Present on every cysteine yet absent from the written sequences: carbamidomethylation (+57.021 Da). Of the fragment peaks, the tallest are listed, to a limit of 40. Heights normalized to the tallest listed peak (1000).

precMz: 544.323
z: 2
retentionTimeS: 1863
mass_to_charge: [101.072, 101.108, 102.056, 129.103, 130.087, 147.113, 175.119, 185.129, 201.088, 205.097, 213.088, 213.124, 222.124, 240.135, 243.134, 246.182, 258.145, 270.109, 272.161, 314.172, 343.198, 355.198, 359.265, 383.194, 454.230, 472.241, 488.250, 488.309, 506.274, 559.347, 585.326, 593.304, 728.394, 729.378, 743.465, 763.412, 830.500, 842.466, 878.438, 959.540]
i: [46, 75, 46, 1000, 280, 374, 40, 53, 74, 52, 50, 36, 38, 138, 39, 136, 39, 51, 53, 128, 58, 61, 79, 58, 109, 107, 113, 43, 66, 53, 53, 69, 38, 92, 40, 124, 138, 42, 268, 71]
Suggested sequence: KQ[Deamidated]SALAELVK, probability 99%
PTMs: deamidation on Q2; Intensity explained: 65%; Protein: Albumin (ALB, P35747); Precursor neutral mass: 1086.631 Da; Order not fixed by the main ion series: A4-L5
Fragment assignments: y1-H2O at 129.103, y1 at 147.113, y1-NH3 at 130.087, y8 at 830.500, b2-H2O at 240.135, y2 at 246.182, int LAE at 314.172, b7 at 729.378, y3 at 359.265, a1 at 101.108, y9 at 959.540, int SALA at 343.198, y5 at 559.347, int SAL at 272.161, imm E at 102.056, y4 at 488.309, b8 at 842.466, y7 at 743.465, b2 at 258.145

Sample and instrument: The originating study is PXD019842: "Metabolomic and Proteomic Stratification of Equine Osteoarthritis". Organism: Equus caballus. Experimental condition: material: synovial fluid; extract: native (no depletion). The proteins had been digested by trypsin. Instrument: Q Exactive.